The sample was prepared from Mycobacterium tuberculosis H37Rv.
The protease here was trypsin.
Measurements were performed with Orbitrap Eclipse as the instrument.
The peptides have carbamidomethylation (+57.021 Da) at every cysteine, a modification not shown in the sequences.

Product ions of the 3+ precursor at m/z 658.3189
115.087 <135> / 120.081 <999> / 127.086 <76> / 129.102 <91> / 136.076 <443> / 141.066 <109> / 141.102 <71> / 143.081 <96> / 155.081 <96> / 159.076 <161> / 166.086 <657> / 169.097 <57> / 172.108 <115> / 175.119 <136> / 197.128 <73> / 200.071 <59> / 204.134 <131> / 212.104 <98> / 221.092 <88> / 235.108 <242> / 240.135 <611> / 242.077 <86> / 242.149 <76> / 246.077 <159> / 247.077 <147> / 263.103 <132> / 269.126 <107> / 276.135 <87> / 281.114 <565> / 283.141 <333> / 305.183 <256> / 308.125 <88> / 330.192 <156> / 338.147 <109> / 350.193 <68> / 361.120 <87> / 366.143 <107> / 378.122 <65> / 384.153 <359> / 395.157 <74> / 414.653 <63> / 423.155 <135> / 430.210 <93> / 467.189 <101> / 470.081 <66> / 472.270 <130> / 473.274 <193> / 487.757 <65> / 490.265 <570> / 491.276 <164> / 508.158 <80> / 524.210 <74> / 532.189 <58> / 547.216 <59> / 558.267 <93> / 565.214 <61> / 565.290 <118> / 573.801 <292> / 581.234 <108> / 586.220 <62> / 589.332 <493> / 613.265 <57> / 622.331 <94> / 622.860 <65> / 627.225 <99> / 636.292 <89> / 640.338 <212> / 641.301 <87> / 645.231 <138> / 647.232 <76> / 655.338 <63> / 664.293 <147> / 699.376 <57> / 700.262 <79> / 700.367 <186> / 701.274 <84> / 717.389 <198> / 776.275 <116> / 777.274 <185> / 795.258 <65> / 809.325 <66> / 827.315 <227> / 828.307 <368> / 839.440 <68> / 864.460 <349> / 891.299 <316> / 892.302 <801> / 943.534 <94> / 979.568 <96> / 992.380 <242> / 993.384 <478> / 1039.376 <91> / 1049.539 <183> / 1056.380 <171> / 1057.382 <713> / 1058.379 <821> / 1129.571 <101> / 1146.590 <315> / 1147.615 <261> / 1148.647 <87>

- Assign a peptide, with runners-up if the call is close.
  1) AAVDSGYYPGQFQVGQTGK [secure, 99%]

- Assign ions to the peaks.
  115.087  a2
120.081  imm(F)
129.102  y1-H2O
136.076  imm(Y)
143.081  b2
204.134  y2
242.149  b3
283.141  int(PGQ)
305.183  y3
308.125  int(SGY)
350.193  y7-H2O²⁺
384.153  int(GYY)
423.155  int(DSGY)
430.210  int(PGQF)
487.757  y9-H2O²⁺
490.265  y5
558.267  int(PGQFQ)
565.290  y11-NH3²⁺
573.801  y11²⁺
589.332  y6
655.338  y12²⁺
664.293  b7
699.376  y7-H2O
700.367  y7-NH3
717.389  y7
864.460  y8
1049.539  y10
1129.571  y11-NH3
1146.590  y11

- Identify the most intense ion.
  The ion at m/z 120.081 is imm(F), corresponding to the immonium ion of phenylalanine.

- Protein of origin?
  Electron transfer flavoprotein subunit alpha (etfA, P9WNG9), residues 233 to 251.

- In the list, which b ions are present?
  b2, b3 and b7.